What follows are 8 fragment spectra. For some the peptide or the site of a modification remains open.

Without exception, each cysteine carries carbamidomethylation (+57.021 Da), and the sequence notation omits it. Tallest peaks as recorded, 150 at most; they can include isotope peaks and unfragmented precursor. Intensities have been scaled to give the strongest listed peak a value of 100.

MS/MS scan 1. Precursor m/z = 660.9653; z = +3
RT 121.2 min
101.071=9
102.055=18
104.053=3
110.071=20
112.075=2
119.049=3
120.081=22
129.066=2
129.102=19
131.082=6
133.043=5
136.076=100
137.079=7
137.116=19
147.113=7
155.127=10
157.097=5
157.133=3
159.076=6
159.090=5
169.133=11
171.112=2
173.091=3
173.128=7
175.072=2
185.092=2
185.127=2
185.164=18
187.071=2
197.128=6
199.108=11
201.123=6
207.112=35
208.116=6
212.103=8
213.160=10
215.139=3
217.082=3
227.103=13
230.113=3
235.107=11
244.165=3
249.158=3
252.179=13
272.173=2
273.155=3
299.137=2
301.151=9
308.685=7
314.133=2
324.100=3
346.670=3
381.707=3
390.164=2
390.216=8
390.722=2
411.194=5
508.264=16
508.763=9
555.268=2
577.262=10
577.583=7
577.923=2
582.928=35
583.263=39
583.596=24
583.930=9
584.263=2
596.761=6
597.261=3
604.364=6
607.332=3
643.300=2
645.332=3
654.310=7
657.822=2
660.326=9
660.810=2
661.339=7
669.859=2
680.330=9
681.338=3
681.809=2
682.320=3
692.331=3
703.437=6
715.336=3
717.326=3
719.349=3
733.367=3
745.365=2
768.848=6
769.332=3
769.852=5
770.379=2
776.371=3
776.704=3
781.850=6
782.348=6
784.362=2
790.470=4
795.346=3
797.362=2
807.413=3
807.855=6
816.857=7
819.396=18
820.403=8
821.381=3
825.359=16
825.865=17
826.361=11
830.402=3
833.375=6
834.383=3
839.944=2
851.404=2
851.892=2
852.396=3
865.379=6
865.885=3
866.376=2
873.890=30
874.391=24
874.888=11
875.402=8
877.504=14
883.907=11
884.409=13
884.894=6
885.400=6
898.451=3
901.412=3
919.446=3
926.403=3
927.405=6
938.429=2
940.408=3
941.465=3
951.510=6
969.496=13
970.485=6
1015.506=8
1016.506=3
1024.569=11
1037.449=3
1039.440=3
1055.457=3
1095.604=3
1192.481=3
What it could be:
1. YAPSEAGLHEMDIRYDN (prob. 99%)
Peak identities: 680.330 [y_5], 926.403 [y_7], 1055.457 [y_8], 596.761 [y_9++], 681.809 [y_11++], 717.326 [y_12++], 781.850 [y_13++], 825.359 [y_14++], 873.890 [y_15++], 582.928 [y_15+++], 235.107 [b_2], 816.857 [y_14-NH3++], 865.379 [y_15-NH3++], 207.112 [a_2], 314.133 [PSE internal], 102.055 [E immonium], 104.053 [M immonium], 110.071 [H immonium], 136.076 [Y immonium], 137.079 [Y immonium isotope], 208.116 [a_2 isotope], 583.263 [y_15+++ isotope], 583.596 [y_15+++ 2nd isotope], 583.930 [y_15+++ 3rd isotope], 597.261 [y_9++ isotope], 681.338 [y_5 isotope], 782.348 [y_13++ isotope], 825.865 [y_14++ isotope], 826.361 [y_14++ 2nd isotope], 865.885 [y_15-NH3++ isotope], 874.391 [y_15++ isotope], 874.888 [y_15++ 2nd isotope]

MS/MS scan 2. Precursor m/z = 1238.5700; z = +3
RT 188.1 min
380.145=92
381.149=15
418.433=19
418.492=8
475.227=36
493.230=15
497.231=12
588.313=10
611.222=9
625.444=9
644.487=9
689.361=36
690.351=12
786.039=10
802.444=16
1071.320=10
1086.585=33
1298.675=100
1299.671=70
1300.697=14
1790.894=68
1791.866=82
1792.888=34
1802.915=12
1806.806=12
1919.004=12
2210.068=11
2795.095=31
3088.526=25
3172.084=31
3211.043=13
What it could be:
1. (+42.01)-LDSEQEMAMAASSSSVEKSYELPDGQVITIGNER (prob. 60%)
Peak identities: 475.227 [y_4], 588.313 [y_5], 689.361 [y_6], 802.444 [y_7], 1086.585 [y_10], 1298.675 [y_12], 1790.894 [y_16], 1919.004 [y_17], 380.145 [SYE internal], 493.230 [SYEL internal], 381.149 [SYE internal isotope], 1299.671 [y_12 isotope]

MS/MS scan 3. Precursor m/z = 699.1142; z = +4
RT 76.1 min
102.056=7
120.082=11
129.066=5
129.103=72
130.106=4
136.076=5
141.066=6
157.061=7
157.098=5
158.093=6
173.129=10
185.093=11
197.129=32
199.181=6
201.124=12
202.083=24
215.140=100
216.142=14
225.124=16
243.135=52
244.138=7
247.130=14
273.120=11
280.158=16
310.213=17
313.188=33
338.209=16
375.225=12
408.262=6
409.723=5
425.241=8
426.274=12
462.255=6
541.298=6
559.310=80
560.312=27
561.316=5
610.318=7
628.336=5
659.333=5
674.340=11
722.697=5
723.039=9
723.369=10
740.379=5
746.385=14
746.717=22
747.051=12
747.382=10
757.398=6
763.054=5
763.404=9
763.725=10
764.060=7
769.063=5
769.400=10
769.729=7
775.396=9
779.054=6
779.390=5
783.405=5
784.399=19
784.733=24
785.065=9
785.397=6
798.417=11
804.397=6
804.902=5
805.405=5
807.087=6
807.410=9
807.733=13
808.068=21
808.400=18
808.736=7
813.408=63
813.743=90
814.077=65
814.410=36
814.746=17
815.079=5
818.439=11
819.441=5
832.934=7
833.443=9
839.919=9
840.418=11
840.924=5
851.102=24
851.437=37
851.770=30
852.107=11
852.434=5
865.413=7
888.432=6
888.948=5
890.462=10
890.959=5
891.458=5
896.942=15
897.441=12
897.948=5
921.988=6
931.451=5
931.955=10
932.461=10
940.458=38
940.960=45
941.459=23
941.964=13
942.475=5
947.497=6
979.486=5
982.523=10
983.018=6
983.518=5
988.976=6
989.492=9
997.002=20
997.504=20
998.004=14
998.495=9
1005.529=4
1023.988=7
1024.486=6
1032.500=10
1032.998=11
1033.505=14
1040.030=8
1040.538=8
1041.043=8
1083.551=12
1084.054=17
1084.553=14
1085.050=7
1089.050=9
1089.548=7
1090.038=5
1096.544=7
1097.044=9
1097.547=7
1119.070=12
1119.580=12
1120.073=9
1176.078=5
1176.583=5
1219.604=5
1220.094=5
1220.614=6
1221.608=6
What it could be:
1. ELISNASDALDKIRYESLTDPSKLD (prob. 99%)
Peak identities: 247.130 [y_2], 375.225 [y_3], 462.255 [y_4], 559.310 [y_5], 280.158 [y_5++], 674.340 [y_6], 890.462 [y_15++], 982.523 [y_17++], 1040.030 [y_18++], 1083.551 [y_19++], 722.697 [y_19+++], 1119.070 [y_20++], 746.385 [y_20+++], 1176.078 [y_21++], 784.399 [y_21+++], 1219.604 [y_22++], 813.408 [y_22+++], 851.102 [y_23+++], 243.135 [b_2], 628.336 [b_6], 541.298 [y_5-H2O], 225.124 [b_2-H2O], 338.209 [b_3-H2O], 425.241 [b_4-H2O], 610.318 [b_6-H2O], 102.056 [a_1], 215.140 [a_2], 157.098 [PS-CO internal], 173.129 [IS-CO internal], 185.093 [PS internal], 201.124 [IS internal], 202.083 [SN internal], 273.120 [SNA internal], 313.188 [PSK internal], 426.274 [PSKL internal], 136.076 [Y immonium], 216.142 [a_2 isotope], 244.138 [b_2 isotope], 560.312 [y_5 isotope], 561.316 [y_5 2nd isotope], 723.039 [y_19+++ isotope], 723.369 [y_19+++ 2nd isotope], 746.717 [y_20+++ isotope], 747.051 [y_20+++ 2nd isotope], 747.382 [y_20+++ 3rd isotope], 784.733 [y_21+++ isotope], 785.065 [y_21+++ 2nd isotope], 785.397 [y_21+++ 3rd isotope], 813.743 [y_22+++ isotope], 814.077 [y_22+++ 2nd isotope], 814.410 [y_22+++ 3rd isotope], 851.437 [y_23+++ isotope], 851.770 [y_23+++ 2nd isotope], 852.107 [y_23+++ 3rd isotope], 890.959 [y_15++ isotope], 891.458 [y_15++ 2nd isotope], 983.018 [y_17++ isotope], 983.518 [y_17++ 2nd isotope], 1040.538 [y_18++ isotope], 1041.043 [y_18++ 2nd isotope], 1084.054 [y_19++ isotope], 1084.553 [y_19++ 2nd isotope], 1085.050 [y_19++ 3rd isotope], 1119.580 [y_20++ isotope], 1120.073 [y_20++ 2nd isotope], 1176.583 [y_21++ isotope]

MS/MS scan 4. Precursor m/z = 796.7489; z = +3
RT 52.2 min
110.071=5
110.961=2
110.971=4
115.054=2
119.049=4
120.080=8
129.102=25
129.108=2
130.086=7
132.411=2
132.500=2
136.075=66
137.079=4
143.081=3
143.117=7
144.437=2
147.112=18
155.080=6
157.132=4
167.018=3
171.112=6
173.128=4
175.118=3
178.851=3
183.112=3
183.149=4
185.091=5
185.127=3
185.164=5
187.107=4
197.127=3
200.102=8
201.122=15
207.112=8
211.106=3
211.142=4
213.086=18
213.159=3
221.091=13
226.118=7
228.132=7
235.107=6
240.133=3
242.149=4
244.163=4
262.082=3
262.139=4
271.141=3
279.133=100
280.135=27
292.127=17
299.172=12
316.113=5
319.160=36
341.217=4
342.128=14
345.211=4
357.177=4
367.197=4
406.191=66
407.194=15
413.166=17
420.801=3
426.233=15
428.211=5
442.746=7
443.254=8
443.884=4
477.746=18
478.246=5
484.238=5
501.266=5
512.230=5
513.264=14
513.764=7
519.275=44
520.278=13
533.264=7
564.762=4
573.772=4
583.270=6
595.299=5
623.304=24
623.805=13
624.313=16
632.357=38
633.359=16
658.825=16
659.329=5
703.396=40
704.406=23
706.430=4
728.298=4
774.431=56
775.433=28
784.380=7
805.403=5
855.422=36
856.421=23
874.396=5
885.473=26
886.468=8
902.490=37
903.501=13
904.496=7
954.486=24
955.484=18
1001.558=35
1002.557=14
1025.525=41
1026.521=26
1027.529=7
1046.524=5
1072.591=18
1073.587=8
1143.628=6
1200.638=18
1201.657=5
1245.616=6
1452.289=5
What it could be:
1. KSINPDEAVAYGAAVQAAILSGDK (prob. 99%)
Peak identities: 147.112 [y_1], 262.139 [y_2], 319.160 [y_3], 406.191 [y_4], 519.275 [y_5], 632.357 [y_6], 703.396 [y_7], 774.431 [y_8], 902.490 [y_9], 1001.558 [y_10], 1072.591 [y_11], 1143.628 [y_12], 443.254 [b_4], 784.380 [b_7], 855.422 [b_8], 428.211 [b_8++], 954.486 [b_9], 477.746 [b_9++], 1025.525 [b_10], 513.264 [b_10++], 1245.616 [b_12], 623.304 [b_12++], 658.825 [b_13++], 129.102 [y_1-H2O], 130.086 [y_1-NH3], 501.266 [y_5-H2O], 885.473 [y_9-NH3], 442.746 [y_9-H2O++], 426.233 [b_4-NH3], 143.081 [AA internal], 143.117 [AV-CO internal], 157.132 [AI-CO internal], 171.112 [AV internal], 173.128 [SI-CO internal], 183.112 [SI-H2O internal], 185.091 [PD-CO internal], 185.127 [AI internal], 200.102 [QA internal], 201.122 [SI internal], 207.112 [AY-CO internal], 213.086 [PD internal], 221.091 [YG internal], 228.132 [IN internal], 235.107 [AY internal], 242.149 [AVA internal], 271.141 [QAA internal], 292.127 [AYG internal], 299.172 [AVQ internal], 316.113 [DEA internal], 342.128 [PDE internal], 413.166 [PDEA internal], 512.230 [PDEAV internal], 583.270 [PDEAVA internal], 136.075 [Y immonium], 137.079 [Y immonium isotope], 407.194 [y_4 isotope], 478.246 [b_9++ isotope], 513.764 [b_10++ isotope], 520.278 [y_5 isotope], 623.805 [b_12++ isotope], 633.359 [y_6 isotope], 659.329 [b_13++ isotope], 775.433 [y_8 isotope], 856.421 [b_8 isotope], 903.501 [y_9 isotope], 904.496 [y_9 2nd isotope], 955.484 [b_9 isotope], 1002.557 [y_10 isotope], 1026.521 [b_10 isotope], 1027.529 [b_10 2nd isotope], 1073.587 [y_11 isotope]

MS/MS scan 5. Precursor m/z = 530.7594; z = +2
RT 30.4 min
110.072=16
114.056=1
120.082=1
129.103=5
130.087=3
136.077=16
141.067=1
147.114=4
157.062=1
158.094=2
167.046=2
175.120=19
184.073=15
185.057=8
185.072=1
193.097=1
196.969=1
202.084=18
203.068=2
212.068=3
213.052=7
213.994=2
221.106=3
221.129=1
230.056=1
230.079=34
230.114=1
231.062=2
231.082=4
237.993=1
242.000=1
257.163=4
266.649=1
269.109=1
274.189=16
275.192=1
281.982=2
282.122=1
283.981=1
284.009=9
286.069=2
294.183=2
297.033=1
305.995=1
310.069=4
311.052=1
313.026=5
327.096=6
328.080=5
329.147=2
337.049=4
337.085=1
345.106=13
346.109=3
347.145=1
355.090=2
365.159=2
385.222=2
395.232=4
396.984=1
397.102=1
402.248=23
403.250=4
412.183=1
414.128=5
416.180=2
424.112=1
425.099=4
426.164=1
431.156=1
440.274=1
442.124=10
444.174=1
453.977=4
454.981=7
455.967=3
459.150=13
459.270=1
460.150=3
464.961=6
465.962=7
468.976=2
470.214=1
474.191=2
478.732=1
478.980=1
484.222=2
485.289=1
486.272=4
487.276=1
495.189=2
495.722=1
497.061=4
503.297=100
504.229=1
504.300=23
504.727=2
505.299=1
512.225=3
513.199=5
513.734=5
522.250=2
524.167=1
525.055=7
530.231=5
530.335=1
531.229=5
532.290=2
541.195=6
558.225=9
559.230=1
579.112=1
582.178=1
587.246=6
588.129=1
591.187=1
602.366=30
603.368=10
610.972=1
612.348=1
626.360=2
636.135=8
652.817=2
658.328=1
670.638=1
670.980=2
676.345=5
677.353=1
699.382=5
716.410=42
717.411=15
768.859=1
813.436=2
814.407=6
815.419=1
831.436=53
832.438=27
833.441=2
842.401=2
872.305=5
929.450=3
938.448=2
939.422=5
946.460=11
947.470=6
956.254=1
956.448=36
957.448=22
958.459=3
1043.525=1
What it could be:
1. NDDNVTQVR (prob. 99%)
Peak identities: 175.120 [y_1], 274.189 [y_2], 402.248 [y_3], 503.297 [y_4], 602.366 [y_5], 716.410 [y_6], 831.436 [y_7], 946.460 [y_8], 230.079 [b_2], 345.106 [b_3], 459.150 [b_4], 558.225 [b_5], 158.094 [y_1-NH3], 257.163 [y_2-NH3], 385.222 [y_3-NH3], 485.289 [y_4-H2O], 486.272 [y_4-NH3], 699.382 [y_6-NH3], 814.407 [y_7-NH3], 212.068 [b_2-H2O], 213.052 [b_2-NH3], 327.096 [b_3-H2O], 328.080 [b_3-NH3], 442.124 [b_4-NH3], 541.195 [b_5-NH3], 202.084 [a_2], 431.156 [a_4], 522.250 [precursor-NH3++], 203.068 [DD-CO internal], 230.114 [TQ internal], 231.062 [DD internal], 329.147 [DNV internal], 444.174 [DDNV internal], 231.082 [b_2 isotope], 275.192 [y_2 isotope], 346.109 [b_3 isotope], 403.250 [y_3 isotope], 460.150 [b_4 isotope], 487.276 [y_4-NH3 isotope], 504.300 [y_4 isotope], 505.299 [y_4 2nd isotope], 559.230 [b_5 isotope], 603.368 [y_5 isotope], 717.411 [y_6 isotope], 832.438 [y_7 isotope], 833.441 [y_7 2nd isotope], 947.470 [y_8 isotope]

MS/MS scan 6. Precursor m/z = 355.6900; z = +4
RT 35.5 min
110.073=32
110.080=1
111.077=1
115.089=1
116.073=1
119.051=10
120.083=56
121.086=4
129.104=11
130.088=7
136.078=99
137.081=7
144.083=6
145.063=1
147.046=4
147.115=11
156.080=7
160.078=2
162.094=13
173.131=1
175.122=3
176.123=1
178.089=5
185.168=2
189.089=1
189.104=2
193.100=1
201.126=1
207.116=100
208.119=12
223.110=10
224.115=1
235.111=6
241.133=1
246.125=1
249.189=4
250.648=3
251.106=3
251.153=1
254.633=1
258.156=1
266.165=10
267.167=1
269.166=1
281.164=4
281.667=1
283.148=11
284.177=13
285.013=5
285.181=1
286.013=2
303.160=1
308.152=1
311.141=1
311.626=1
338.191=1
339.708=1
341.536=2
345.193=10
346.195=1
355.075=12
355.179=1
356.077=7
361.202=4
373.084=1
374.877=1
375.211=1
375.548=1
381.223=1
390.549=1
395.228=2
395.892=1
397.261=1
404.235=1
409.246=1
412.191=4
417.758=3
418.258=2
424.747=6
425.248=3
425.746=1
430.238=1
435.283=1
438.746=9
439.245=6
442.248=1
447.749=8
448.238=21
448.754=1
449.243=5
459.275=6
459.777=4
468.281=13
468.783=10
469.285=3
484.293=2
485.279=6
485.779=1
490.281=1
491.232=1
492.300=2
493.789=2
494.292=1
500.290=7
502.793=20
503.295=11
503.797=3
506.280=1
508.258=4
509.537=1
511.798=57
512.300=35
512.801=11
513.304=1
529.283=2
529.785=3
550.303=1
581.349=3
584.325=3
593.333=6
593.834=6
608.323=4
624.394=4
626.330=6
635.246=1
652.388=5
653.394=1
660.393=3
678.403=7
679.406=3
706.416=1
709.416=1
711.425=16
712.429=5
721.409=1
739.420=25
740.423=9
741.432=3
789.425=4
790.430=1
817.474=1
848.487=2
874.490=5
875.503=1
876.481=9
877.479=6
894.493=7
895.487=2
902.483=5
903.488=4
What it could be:
1. SFYSTRPPSIHK (prob. 99%)
Peak identities: 147.115 [y_1], 284.177 [y_2], 397.261 [y_3], 484.293 [y_4], 581.349 [y_5], 678.403 [y_6], 339.708 [y_6++], 417.758 [y_7++], 468.281 [y_8++], 511.798 [y_9++], 341.536 [y_9+++], 593.333 [y_10++], 395.892 [y_10+++], 235.111 [b_2], 129.104 [y_1-H2O], 130.088 [y_1-NH3], 266.165 [y_2-H2O], 660.393 [y_6-H2O], 817.474 [y_7-NH3], 409.246 [y_7-NH3++], 459.275 [y_8-H2O++], 502.793 [y_9-H2O++], 584.325 [y_10-H2O++], 207.116 [a_2], 173.131 [SI-CO internal], 189.089 [ST internal], 201.126 [SI internal], 223.110 [YS-CO internal], 251.106 [YS internal], 251.153 [IH internal], 283.148 [FY-CO internal], 311.141 [FY internal], 345.193 [STR internal], 442.248 [STRP internal], 508.258 [YSTR internal], 110.073 [H immonium], 120.083 [F immonium], 136.078 [Y immonium], 111.077 [H immonium isotope], 121.086 [F immonium isotope], 137.081 [Y immonium isotope], 208.119 [a_2 isotope], 224.115 [YS-CO internal isotope], 267.167 [y_2-H2O isotope], 285.181 [y_2 isotope], 346.195 [STR internal isotope], 418.258 [y_7++ isotope], 459.777 [y_8-H2O++ isotope], 468.783 [y_8++ isotope], 469.285 [y_8++ 2nd isotope], 503.295 [y_9-H2O++ isotope], 503.797 [y_9-H2O++ 2nd isotope], 512.300 [y_9++ isotope], 512.801 [y_9++ 2nd isotope], 513.304 [y_9++ 3rd isotope], 593.834 [y_10++ isotope], 679.406 [y_6 isotope]

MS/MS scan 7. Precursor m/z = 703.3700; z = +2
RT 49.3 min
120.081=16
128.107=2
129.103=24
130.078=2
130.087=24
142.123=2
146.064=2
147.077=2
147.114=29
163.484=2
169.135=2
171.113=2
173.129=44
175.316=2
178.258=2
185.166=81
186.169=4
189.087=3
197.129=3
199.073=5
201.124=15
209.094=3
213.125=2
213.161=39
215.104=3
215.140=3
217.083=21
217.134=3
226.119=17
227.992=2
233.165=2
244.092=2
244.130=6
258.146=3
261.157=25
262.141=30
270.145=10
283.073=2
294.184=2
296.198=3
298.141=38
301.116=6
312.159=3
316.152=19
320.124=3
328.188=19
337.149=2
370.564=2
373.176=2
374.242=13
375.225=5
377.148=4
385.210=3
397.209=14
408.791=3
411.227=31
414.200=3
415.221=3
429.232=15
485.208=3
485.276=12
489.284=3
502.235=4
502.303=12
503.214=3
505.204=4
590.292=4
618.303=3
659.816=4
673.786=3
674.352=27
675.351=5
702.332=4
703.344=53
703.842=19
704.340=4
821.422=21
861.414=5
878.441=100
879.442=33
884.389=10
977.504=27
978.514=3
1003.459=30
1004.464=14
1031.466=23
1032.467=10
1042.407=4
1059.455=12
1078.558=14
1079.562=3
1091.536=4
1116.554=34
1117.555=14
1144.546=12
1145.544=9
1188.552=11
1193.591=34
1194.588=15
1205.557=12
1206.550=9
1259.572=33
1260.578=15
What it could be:
1. IVN(+0.98)TVGFGDQINK (prob. 99%)
Peak identities: 147.114 [y_1], 261.157 [y_2], 374.242 [y_3], 502.303 [y_4], 674.352 [y_6], 821.422 [y_7], 878.441 [y_8], 977.504 [y_9], 1078.558 [y_10], 1193.591 [y_11], 213.161 [b_2], 328.188 [b_3], 429.232 [b_4], 129.103 [y_1-H2O], 130.087 [y_1-NH3], 244.130 [y_2-NH3], 485.276 [y_4-NH3], 861.414 [y_8-NH3], 411.227 [b_4-H2O], 185.166 [a_2], 173.129 [TV-CO internal], 189.087 [N(+0.98)T-CO internal], 199.073 [N(+0.98)T-H2O internal], 201.124 [TV internal], 215.104 [VN(+0.98) internal], 217.083 [N(+0.98)T internal], 244.092 [DQ internal], 258.146 [TVG internal], 298.141 [VN(+0.98)T-H2O internal], 301.116 [GDQ internal], 316.152 [VN(+0.98)T internal], 320.124 [FGD internal], 373.176 [N(+0.98)TVG internal], 377.148 [GFGD internal], 414.200 [GDQI internal], 415.221 [VN(+0.98)TV internal], 120.081 [F immonium], 186.169 [a_2 isotope], 675.351 [y_6 isotope], 879.442 [y_8 isotope], 978.514 [y_9 isotope], 1079.562 [y_10 isotope], 1194.588 [y_11 isotope]

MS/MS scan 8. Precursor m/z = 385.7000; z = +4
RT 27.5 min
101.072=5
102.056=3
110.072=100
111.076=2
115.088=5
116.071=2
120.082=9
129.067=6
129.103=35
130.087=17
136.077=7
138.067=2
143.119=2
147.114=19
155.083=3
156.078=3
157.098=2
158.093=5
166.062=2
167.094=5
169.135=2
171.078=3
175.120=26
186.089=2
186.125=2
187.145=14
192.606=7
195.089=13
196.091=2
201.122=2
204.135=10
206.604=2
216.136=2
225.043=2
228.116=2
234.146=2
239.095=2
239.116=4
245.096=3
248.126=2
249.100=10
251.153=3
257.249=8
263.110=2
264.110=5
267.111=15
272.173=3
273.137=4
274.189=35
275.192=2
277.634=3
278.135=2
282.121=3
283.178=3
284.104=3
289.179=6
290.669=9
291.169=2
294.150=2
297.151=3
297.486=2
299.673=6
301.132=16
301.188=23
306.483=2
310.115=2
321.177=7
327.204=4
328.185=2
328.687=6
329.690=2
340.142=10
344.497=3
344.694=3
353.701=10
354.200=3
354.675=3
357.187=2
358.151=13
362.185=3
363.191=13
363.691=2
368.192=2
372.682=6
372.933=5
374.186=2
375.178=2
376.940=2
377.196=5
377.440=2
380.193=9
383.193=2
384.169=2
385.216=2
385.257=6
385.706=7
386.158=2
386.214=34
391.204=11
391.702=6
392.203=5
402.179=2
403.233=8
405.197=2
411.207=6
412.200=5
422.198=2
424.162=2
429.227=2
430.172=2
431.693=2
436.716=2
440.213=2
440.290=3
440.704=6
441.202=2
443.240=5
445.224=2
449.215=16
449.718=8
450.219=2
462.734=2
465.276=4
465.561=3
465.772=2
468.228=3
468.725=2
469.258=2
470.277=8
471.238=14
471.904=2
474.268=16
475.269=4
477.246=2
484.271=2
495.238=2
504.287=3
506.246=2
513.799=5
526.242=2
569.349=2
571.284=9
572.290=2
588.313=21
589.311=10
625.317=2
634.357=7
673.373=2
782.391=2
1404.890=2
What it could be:
1. KYHTIN(+0.98)GHNAEVR (prob. 99%)
Peak identities: 175.120 [y_1], 274.189 [y_2], 403.233 [y_3], 474.268 [y_4], 588.313 [y_5], 363.191 [y_6++], 782.391 [y_7], 449.215 [y_8++], 429.227 [b_3], 158.093 [y_1-NH3], 571.284 [y_5-NH3], 354.675 [y_6-NH3++], 440.213 [y_8-H2O++], 440.704 [y_8-NH3++], 412.200 [b_3-NH3], 206.604 [b_3-NH3++], 468.228 [b_8-NH3++], 310.115 [N(+0.98)GH internal], 384.169 [YHT-H2O internal], 402.179 [YHT internal], 424.162 [N(+0.98)GHN internal], 102.056 [E immonium], 110.072 [H immonium], 136.077 [Y immonium], 111.076 [H immonium isotope], 275.192 [y_2 isotope], 363.691 [y_6++ isotope], 441.202 [y_8-NH3++ isotope], 449.718 [y_8++ isotope], 450.219 [y_8++ 2nd isotope], 475.269 [y_4 isotope], 572.290 [y_5-NH3 isotope], 589.311 [y_5 isotope]

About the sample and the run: This sample is of Homo sapiens origin. Fragmentation was carried out by HCD.